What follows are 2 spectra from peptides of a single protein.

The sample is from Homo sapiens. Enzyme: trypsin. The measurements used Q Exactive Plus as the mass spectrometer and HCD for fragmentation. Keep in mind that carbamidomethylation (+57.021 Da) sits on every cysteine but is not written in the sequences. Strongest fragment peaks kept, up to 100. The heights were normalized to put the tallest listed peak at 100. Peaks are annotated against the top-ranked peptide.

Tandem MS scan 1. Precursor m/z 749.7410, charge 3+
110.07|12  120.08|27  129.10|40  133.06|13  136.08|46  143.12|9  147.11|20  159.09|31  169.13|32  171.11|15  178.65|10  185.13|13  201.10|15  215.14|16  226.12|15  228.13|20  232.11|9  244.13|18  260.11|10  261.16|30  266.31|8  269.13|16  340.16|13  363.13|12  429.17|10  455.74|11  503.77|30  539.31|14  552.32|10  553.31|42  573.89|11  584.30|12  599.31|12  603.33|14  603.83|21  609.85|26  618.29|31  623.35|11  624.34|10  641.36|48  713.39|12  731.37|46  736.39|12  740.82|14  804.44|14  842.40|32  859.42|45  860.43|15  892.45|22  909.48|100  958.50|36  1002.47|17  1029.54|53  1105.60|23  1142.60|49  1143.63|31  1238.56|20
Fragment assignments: y1 (133.06), y2 (261.16), y5 (618.29), y6 (731.37), y8 (958.50), y9 (1029.54), b2 (171.11), b3 (228.13), b7 (641.36), b10 (909.48), b12 (1105.60), y2-NH3 (244.13), y7-NH3 (842.40), b6-H2O (552.32), b6-NH3 (553.31), b7-H2O (623.35), b7-NH3 (624.34), b10-NH3 (892.45), a2 (143.12), internal-LA (185.13), internal-LT (215.14), internal-APG (226.12), internal-PGN (269.13), internal-APGN (340.16)
Rank 1: LGGLTQAPGNPVLAVQINQDKN [firm, 99%]

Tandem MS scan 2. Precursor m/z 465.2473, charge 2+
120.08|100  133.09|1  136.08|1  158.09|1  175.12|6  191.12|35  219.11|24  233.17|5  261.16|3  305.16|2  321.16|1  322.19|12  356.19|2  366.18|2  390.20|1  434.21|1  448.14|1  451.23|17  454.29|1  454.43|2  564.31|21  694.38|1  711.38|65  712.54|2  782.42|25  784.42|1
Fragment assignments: y1 (175.12), y2 (322.19), y3 (451.23), y4 (564.31), y5 (711.38), y5++ (356.19), y6 (782.42), b2 (219.11), b3 (366.18), y1-NH3 (158.09), y2-NH3 (305.16), y3-NH3 (434.21), a2 (191.12), internal-FL-CO (233.17), internal-FL (261.16), internal-FLE (390.20), imm F (120.08)
Rank 1: FAFLEFR [firm, 99%]

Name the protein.
Splicing factor U2AF 65 kDa subunit (U2AF2, P26368).

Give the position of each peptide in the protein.
LGGLTQAPGNPVLAVQINQDKN (175-196), FAFLEFR (197-203).

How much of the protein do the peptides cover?
covered=29; length=475 residues; coverage=6%